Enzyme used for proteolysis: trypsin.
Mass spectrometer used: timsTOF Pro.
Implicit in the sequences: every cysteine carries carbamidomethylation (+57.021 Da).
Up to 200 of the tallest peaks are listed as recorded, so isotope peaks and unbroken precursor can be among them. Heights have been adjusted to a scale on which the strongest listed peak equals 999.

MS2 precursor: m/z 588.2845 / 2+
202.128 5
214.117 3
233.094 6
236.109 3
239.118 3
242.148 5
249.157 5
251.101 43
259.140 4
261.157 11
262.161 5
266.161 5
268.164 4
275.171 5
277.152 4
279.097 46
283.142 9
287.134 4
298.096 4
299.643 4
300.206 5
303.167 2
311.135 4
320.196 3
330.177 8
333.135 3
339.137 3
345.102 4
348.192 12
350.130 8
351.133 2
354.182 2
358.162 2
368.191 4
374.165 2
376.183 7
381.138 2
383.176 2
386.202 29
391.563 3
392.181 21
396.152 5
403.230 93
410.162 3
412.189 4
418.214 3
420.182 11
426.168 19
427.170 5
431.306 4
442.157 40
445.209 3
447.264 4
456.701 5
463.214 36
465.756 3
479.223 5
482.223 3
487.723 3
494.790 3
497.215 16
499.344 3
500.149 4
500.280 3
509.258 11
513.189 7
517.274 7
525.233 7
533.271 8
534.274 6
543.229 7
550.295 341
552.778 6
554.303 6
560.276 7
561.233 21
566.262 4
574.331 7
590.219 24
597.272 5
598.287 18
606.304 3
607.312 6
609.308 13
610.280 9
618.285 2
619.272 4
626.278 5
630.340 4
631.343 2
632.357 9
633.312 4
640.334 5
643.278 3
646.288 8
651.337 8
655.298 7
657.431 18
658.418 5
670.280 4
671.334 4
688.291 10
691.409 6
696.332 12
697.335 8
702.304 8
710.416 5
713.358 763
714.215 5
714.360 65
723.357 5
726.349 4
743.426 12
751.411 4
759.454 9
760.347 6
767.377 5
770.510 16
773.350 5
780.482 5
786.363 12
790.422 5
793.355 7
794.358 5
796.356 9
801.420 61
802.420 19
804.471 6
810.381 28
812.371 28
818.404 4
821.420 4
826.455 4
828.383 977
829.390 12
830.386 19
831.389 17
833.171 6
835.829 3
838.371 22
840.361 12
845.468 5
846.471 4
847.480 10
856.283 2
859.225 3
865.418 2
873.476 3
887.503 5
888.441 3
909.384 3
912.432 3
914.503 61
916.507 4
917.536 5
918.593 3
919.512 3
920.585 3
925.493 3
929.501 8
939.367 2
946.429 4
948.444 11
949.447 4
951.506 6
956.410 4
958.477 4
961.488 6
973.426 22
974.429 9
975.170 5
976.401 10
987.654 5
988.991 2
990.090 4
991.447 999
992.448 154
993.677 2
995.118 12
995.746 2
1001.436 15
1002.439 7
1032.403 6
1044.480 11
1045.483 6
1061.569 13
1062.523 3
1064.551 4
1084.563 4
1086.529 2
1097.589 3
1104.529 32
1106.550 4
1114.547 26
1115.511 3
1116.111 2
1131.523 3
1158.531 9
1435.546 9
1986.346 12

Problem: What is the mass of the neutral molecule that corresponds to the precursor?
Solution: 1174.554 Da, calculated as (m/z − 1.00728) × 2.

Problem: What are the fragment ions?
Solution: 991.447 is y7; 828.383 is y6; 713.358 is y5; 550.295 is y4; 992.448 is y7 iso1; 403.230 is y3; 714.360 is y5 iso1; 279.097 is internal YD; 251.101 is internal YD-CO; 442.157 is internal YDY; 463.214 is b4; 1104.529 is y8; 386.202 is y3-NH3; 810.381 is y6-H2O; 392.181 is internal LYD; 598.287 is a5; 348.192 is b3; 696.332 is y5-NH3; 829.390 is y6 iso1; 283.142 is internal YF-CO; 330.177 is b3-H2O; 697.335 is y5-NH3 iso1; 533.271 is y4-NH3; 525.233 is internal DYFV; 376.183 is internal FVE; 773.350 is b6; 249.157 is internal LY-CO; 626.278 is b5; 277.152 is internal LY; 287.134 is y2-NH3; 311.135 is internal YF; 445.209 is b4-H2O; 320.196 is a3; 1086.529 is y8-H2O

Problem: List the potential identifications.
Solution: {"ALYDYFVER": 0.99}

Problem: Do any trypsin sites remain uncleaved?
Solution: Missed sites: 0.

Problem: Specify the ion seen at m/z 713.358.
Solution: m/z 713.358 represents y5, namely the last 5 residues (YFVER), charge 1+.

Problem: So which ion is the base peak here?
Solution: Peak m/z 991.447 -> y7: the last 7 residues (YDYFVER), charge 1+.